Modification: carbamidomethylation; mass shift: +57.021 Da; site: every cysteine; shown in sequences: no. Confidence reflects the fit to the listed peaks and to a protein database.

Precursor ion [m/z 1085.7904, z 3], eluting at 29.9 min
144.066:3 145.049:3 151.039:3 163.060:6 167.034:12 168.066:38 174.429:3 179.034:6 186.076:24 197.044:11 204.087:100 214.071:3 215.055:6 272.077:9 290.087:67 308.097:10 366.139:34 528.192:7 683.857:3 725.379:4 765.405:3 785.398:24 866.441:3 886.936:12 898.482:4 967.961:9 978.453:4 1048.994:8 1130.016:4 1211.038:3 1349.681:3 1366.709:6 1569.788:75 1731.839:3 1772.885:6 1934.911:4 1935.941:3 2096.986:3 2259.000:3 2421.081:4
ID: unidentified
Measured neutral mass: 3254.349 Da

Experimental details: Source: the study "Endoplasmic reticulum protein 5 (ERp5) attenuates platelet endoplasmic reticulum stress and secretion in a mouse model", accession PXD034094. Source organism: Mus musculus. Protease for the digest: trypsin. Spectra were acquired by HCD fragmentation; the instrument was Q Exactive HF.